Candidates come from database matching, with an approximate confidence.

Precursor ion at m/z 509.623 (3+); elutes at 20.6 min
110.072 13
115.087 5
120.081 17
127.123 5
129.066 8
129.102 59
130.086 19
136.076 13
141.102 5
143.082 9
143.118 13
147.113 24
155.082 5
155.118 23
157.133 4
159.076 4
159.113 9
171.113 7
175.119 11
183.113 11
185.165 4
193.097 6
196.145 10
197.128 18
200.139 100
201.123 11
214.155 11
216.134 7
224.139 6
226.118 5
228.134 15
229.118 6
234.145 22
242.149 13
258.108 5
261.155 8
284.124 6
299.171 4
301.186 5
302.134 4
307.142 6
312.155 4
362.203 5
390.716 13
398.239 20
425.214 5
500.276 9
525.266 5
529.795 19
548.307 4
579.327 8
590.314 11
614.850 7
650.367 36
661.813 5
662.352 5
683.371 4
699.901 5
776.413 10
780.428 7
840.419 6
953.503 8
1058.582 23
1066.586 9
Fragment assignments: 147.11 = y1 +K, 234.15 = y2 +S, 1058.58 = y9, 529.80 = y9 2+, 579.33 = y10 2+ +V, 614.85 = y11 2+ +A, 650.37 = y12 2+ +A, 699.90 = y13 2+ +V, 129.07 = b1 +[+57.0215]-A, 228.13 = b2 +V, 299.17 = b3 +A, 129.10 = y1-H2O, 130.09 = y1-NH3, 216.13 = y2-H2O, 525.27 = b10-H2O 2+, 200.14 = a2, 242.15 = internal VAA
Rank 1: [+57.0215]-AVAAVPSREELLSK [0.85]
PTMs: carbamidomethylation on the N-terminus | Monoisotopic mass: 1525.8464 Da | Share of listed intensity explained: 49% | Protein: Large ribosomal subunit protein uL10 (rplJ, C7G6S3) | Residues: 124-137 | Order not fixed by the main ion series: P6-L12

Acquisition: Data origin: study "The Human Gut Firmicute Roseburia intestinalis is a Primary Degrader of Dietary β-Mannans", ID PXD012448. Sample source (organism): Roseburia intestinalis L1-82. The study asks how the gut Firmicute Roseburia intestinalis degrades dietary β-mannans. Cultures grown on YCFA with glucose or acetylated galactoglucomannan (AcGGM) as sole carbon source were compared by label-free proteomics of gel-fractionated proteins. The enzyme used for digestion was trypsin. The fragmentation method was HCD, and the measurements were made on Q Exactive.